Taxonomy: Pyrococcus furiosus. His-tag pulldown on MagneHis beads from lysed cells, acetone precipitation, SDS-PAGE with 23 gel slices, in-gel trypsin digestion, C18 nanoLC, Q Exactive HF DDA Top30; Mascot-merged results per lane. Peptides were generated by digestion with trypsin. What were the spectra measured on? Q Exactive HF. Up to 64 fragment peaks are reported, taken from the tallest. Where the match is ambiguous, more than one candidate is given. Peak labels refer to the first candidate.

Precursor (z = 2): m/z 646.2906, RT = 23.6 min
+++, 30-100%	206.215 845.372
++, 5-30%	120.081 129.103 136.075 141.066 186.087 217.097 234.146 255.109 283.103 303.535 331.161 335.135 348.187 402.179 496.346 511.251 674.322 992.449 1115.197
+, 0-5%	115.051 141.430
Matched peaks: {"115.051": "b2", "120.081": "imm. F", "129.103": "y1-H2O", "136.075": "imm. Y", "186.087": "b3", "234.146": "y2", "283.103": "b4-NH3", "331.161": "y3-NH3", "335.135": "internal GNY", "348.187": "y3", "511.251": "y4", "674.322": "y5", "845.372": "y7", "992.449": "y8"}
ID: GGANFGNYYNSK, probability 99%
Modified residues: none
Elemental formula: C57H78N16O19
Precursor error: +2.9 ppm
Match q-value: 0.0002
Residues whose order the peaks leave open: G6-N7, S11-K12